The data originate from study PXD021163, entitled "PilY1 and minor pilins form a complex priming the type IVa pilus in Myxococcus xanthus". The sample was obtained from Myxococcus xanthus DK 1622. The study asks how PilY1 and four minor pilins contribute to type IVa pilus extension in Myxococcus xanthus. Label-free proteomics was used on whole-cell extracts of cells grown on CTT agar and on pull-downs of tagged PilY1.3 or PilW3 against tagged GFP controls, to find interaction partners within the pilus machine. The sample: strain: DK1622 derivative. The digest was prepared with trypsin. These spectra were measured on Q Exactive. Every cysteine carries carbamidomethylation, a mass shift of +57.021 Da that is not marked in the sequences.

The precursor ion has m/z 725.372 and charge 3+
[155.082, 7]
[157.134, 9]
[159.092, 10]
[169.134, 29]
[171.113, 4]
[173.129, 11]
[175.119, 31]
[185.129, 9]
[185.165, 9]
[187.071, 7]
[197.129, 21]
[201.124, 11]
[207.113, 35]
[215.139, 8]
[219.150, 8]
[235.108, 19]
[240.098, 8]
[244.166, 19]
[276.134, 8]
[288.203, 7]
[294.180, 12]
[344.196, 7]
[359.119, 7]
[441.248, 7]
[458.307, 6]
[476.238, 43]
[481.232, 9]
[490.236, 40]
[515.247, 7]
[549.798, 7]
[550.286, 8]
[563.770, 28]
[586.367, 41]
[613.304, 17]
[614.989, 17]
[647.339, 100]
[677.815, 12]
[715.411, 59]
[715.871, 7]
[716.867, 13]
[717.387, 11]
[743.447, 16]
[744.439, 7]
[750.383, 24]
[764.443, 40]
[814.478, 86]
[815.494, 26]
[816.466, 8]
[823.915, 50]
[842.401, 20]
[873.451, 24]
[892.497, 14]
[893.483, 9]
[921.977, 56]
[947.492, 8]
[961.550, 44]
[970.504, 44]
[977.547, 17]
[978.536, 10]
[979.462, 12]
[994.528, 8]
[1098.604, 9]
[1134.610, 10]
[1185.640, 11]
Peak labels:
y1 +R	175.119
y2 +L	288.203
y6	586.367
y7 +E	715.411
y8 +V	814.478
y9 +F	961.550
y10 +H	1098.604
y11 +S	1185.640
y14 2+ +GEQ	750.383
y15 2+ +F	823.915
y16 2+ +V	873.451
y17 2+ +P	921.977
y17 3+	614.989
y18 2+ +P	970.504
y18 3+	647.339
b2 +YA	235.108
a2	207.113
internal-LA-CO	157.134
internal-PV-CO	169.134
internal-GL	171.113
internal-LA	185.129
internal-GE	187.071
internal-PV	197.129
internal-PPV	294.180
internal-PVF	344.196
internal-PPVF	441.248
Ranking:
1. YAPPVFGEQSHFVEGGLALR, probability 0.99
Modifications: none | Calculated monoisotopic mass: 2173.0956 Da | Share of listed intensity explained: 60% | Bond coverage: 13 of 19 | Precursor neutral mass: 2173.094 Da | Residues whose order the peaks leave open: Y1-A2, G7-Q9, G15-A18